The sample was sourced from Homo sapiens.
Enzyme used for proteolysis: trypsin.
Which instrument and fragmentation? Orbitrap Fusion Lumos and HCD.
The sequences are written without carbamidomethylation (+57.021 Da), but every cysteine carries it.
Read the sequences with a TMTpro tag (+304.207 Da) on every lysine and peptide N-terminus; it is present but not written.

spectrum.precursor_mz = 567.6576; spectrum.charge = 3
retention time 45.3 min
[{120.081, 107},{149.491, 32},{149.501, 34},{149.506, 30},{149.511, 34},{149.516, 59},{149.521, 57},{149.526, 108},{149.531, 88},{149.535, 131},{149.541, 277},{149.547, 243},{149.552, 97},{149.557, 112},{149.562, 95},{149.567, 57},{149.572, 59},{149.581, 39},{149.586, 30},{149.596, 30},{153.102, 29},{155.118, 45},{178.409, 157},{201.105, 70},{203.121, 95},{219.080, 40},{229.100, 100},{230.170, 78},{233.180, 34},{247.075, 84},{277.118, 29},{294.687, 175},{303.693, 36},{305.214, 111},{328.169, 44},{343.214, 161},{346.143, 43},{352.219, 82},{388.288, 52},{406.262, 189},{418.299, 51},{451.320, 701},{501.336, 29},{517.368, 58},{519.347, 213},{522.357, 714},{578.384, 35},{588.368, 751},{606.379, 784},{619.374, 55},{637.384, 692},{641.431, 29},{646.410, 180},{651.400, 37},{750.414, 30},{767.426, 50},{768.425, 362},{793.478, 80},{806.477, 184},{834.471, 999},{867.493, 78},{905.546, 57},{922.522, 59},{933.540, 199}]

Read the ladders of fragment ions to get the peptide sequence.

With a charge of 3+, the precursor at m/z 567.6576 amounts to 1699.951 Da as a neutral molecule.

The y-ion series, read from the C-terminus, with a start of 19.018 (water plus a proton):
y1 451.320: +432.302 = K(+304.21)
y2 522.357: +71.037 = A
y3 637.384: +115.027 = D
y4 768.425: +131.041 = M
y5 867.493: +99.068 = V
Beyond the last y ion, up to the whole peptide (MH+): 833.47 = an open gap

Reading from the N-terminal end, the b series starts at a proton (1.007):
b1 406.262: +405.255 = T with the terminal +304.21
b2 519.347: +113.085 = L/I
b3 606.379: +87.032 = S
b5 834.471: +228.092 = a gap (could be D + L/I, or E + V, or M + P, or N + N, in either order)
b6 933.540: +99.069 = V

Putting the steps together: TLS(228.092 Da)VMDAK. This is not a full sequence. Each L may be isoleucine.

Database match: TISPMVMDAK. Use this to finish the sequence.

Gap 228.092 -> PM (228.093)
Calculated mass 1699.950 Da; observed 1699.951 Da.

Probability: 99%
What each peak is:
m/z 201.11: int. PM-CO
m/z 219.08: int. MD-CO
m/z 229.10: int. PM
m/z 247.08: int. MD
m/z 305.21: tag ion
m/z 328.17: int. PMV
m/z 346.14: int. VMD
m/z 406.26: b1
m/z 451.32: y1
m/z 501.34: b2-H2O
m/z 519.35: b2
m/z 522.36: y2
m/z 578.38: a3
m/z 588.37: b3-H2O
m/z 606.38: b3
m/z 619.37: y3-H2O
m/z 637.38: y3
m/z 750.41: y4-H2O
m/z 768.43: y4
m/z 806.48: a5
m/z 834.47: b5
m/z 867.49: y5
m/z 905.55: a6
m/z 933.54: b6